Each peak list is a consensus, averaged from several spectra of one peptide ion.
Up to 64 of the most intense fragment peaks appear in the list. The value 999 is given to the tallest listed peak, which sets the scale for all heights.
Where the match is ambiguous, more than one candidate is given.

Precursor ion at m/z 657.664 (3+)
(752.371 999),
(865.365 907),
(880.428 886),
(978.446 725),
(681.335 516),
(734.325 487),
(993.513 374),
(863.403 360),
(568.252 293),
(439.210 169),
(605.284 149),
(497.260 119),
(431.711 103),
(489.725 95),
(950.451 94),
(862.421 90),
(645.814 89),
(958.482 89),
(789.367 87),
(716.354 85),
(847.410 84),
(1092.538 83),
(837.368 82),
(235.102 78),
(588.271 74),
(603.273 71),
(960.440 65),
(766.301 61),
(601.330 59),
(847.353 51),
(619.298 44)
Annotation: y3 439.210, y4 568.252, y5 681.335, y6 752.371, y7 880.428, y8 993.513, y8 2+ 497.260, b5 605.284, b6 734.325, b7 865.365, b8 978.446, b8 2+ 489.725, b11 2+ 645.814, y7-H2O 862.421, y7-NH3 863.403, y7-H2O 2+ 431.711, b7-H2O 847.353, b8-H2O 960.440, a2 235.102, a7 837.368, a8 950.451
Suggested sequence: DFDKVEMILQALEYEK
Confidence: 0.99
Also possible: none close
PTMs: none
Molecular formula: C89H139N19O29S
Monoisotopic mass: 1969.9707 Da
Bond coverage: 9 of 15

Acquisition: This sample is of Zea mays origin. Acquired with CID fragmentation.